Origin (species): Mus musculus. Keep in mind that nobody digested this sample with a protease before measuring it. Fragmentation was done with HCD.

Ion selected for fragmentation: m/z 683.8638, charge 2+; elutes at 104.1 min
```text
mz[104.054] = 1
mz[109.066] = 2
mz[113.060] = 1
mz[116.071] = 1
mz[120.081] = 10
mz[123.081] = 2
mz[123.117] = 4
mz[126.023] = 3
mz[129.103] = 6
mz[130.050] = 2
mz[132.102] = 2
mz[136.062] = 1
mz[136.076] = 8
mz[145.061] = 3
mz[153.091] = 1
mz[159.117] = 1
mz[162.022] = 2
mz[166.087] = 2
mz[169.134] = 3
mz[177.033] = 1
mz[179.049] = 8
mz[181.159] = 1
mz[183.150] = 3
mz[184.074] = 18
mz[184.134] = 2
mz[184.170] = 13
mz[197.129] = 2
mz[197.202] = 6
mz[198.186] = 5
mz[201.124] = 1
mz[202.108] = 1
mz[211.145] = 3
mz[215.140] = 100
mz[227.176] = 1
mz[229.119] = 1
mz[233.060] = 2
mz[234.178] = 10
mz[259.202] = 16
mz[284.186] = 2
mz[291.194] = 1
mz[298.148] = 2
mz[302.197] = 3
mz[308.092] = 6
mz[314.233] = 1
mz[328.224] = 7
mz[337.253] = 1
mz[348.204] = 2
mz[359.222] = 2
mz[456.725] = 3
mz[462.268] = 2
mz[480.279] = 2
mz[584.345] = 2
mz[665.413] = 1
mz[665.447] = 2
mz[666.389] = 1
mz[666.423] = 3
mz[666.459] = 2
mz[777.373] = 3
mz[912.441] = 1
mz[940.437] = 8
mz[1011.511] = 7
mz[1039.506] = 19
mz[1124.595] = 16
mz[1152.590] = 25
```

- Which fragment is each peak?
  215.14 y2+ +PV | 328.22 y3+ +L | 229.12 b2+ +LD | 777.37 b6+ | 940.44 b7+ +Y | 1039.51 b8+ +V | 1152.59 b9+ +L | 197.13 y2-H2O+ | 201.12 a2+ | 912.44 a7+ | 1011.51 a8+ | 1124.60 a9+ | 183.15 int(LP-CO) | 211.15 int(LP) | 104.05 Imm-M | 120.08 Imm-F | 136.08 Imm-Y

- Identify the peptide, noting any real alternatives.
  1. LDRMNFYVLPV | high

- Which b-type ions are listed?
  b2, b6, b7, b8 and b9.

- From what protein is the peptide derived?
  Mast cell carboxypeptidase A (Cpa3, P15089), residues 207 to 217.

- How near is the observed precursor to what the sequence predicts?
  The error is +1.1 ppm, given a calculated m/z of 683.8630.